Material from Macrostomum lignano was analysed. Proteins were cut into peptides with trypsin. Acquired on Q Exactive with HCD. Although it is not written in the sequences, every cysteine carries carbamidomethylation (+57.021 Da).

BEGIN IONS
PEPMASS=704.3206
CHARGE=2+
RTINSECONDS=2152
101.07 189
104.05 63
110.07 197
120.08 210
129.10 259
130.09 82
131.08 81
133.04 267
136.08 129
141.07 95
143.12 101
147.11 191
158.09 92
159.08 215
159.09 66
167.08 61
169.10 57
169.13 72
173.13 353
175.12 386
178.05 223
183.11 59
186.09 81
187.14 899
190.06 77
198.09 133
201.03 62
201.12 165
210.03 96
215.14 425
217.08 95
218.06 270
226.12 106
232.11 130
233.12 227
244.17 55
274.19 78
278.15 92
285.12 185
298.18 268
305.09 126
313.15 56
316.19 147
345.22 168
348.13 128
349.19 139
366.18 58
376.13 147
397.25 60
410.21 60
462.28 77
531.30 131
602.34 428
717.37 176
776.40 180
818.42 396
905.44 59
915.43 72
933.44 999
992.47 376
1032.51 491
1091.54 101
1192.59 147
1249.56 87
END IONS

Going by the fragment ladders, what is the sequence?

The precursor appears at m/z 704.3206 with charge 2+; its neutral mass is 1406.627 Da.

The y series is read from the C-terminus and starts from water plus a proton (19.018):
y1 175.12: +156.10 = R
y2 274.19: +99.07 = V
y3 345.22: +71.03 = A
y4 531.30: +186.08 = W
y5 602.34: +71.04 = A
y6 717.37: +115.03 = D
y7 818.42: +101.05 = T
y8 933.44: +115.02 = D
y9 1032.51: +99.07 = V
y11 1249.56: +217.05 = possibly C(+57.02) + G
Beyond the last y ion, up to the whole peptide (MH+): 158.07 = possibly A + S, or G + T

The b ladder begins at 1.007 (a proton) and is read from the N-terminus:
b2 159.08: +158.07 = possibly A + S, or G + T
b4 376.13: +217.05 = possibly C(+57.02) + G

The steps fix [158.07 Da][217.05 Da]VDTDAWAVR, where a mass stands for residues that they leave open.

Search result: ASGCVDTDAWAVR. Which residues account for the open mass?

The gap of 158.07 is AS, calculated 158.069.
The gap of 217.05 is GC(cam), calculated 217.052.
Peptide mass: 1406.625 Da (calculated).

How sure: 0.99
Peak labels: 175.12: y1; 274.19: y2; 345.22: y3; 531.30: y4; 602.34: y5; 717.37: y6; 818.42: y7; 933.44: y8; 1032.51: y9; 1249.56: y11; 159.08: b2; 376.13: b4; 158.09: y1-NH3; 915.43: y8-H2O; 141.07: b2-H2O; 198.09: b3-H2O; 131.08: a2; 348.13: a4; 305.09: int SGC; 133.04: immonium C(cam); 159.09: immonium W